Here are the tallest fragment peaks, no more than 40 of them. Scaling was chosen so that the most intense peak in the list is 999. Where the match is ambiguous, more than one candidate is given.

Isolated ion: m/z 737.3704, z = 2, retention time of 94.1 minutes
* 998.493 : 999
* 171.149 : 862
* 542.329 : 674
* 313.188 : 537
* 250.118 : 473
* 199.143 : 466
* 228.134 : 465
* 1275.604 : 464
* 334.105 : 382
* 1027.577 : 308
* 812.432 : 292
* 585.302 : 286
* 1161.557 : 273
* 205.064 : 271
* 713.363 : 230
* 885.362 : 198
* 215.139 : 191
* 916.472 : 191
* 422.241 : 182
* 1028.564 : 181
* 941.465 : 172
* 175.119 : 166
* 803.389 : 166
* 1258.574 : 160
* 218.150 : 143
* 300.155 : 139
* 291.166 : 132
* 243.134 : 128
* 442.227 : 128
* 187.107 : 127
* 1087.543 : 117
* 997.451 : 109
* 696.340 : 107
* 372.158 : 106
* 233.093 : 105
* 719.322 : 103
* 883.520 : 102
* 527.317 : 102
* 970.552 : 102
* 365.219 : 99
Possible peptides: {"VVNYGEVQYGFAK": "99%"}
Modified residues: none; Calculated monoisotopic mass: 1472.7300 Da; Matched intensity: 55%; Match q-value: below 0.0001; Source protein: ornithine decarboxylase (speC, O66940); Protein's organism: Aquifex aeolicus; Precursor neutral mass: 1472.726 Da; Order not shown by the fragments: A12-K13
Peak identities:
* 998.493 : 999 y9
* 171.149 : 862 a2
* 542.329 : 674 ?
* 313.188 : 537 b3
* 250.118 : 473 ?
* 199.143 : 466 b2
* 228.134 : 465 int VQ
* 1275.604 : 464 y11
* 334.105 : 382 ?
* 1027.577 : 308 ?
* 812.432 : 292 y7
* 585.302 : 286 y5
* 1161.557 : 273 y10
* 205.064 : 271 ?
* 713.363 : 230 y6
* 885.362 : 198 ?
* 215.139 : 191 ?
* 916.472 : 191 ?
* 422.241 : 182 y4
* 1028.564 : 181 ?
* 941.465 : 172 y8
* 175.119 : 166 ?
* 803.389 : 166 ?
* 1258.574 : 160 y11-NH3
* 218.150 : 143 y2
* 300.155 : 139 ?
* 291.166 : 132 ?
* 243.134 : 128 ?
* 442.227 : 128 ?
* 187.107 : 127 ?
* 1087.543 : 117 ?
* 997.451 : 109 ?
* 696.340 : 107 y6-NH3
* 372.158 : 106 ?
* 233.093 : 105 ?
* 719.322 : 103 ?
* 883.520 : 102 ?
* 527.317 : 102 ?
* 970.552 : 102 ?
* 365.219 : 99 y3

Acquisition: The sample was obtained from Aquifex aeolicus. Recorded for this sample: strain: VF5; material: cells; medium: SME mineral medium with thiosulfate under H2/CO2; time: late exponential phase; extract: total protein extract (5% SDS), S-Trap digestion. Digestion protease: trypsin. Run on Q Exactive, fragmented with HCD.